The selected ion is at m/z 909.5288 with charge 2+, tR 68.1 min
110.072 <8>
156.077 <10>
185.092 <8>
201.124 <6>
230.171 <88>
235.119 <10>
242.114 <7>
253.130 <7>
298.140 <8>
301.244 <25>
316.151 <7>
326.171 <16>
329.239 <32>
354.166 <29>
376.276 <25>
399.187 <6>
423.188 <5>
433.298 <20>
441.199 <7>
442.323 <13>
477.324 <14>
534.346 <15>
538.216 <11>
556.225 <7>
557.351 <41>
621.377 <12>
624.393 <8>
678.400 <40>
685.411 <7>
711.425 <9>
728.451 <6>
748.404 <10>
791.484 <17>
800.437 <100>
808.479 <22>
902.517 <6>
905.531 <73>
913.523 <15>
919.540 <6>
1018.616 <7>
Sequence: [+229.1629]-VLDQDIPPSFTK[+229.1629] (99%)
Chemical formula: C78[13C]8H138N16[15N]2O24
Monoisotopic mass: 1817.0340 Da
Backbone bonds with an ion: 11 of 11
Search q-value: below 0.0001
Source protein: Titin (Ttn, A2ASS6)
Protein positions: 6118-6129
Protein's organism: Mus musculus
Neutral mass: 1817.043 Da
Order taken from the database: none
Peak labels: 376.28 -> y(1) +K[+229.1629] | 477.32 -> y(2) +T | 624.39 -> y(3) +F | 711.43 -> y(4) +S | 808.48 -> y(5) +P | 905.53 -> y(6) +P | 1018.62 -> y(7) +I | 329.24 -> b(1) +[+229.1629]-V | 442.32 -> b(2) +L | 557.35 -> b(3) +D | 685.41 -> b(4) +Q | 800.44 -> b(5) +D | 913.52 -> b(6) +I | 301.24 -> a(1) | 185.09 -> int PS | 326.17 -> int DIP | 230.17 -> intact tag

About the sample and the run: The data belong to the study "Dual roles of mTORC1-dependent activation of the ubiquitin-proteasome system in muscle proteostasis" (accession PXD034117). The sample was taken from Mus musculus. The sample: material: skeletal muscle. The sample was digested using trypsin. Analysis was carried out on Q Exactive HF.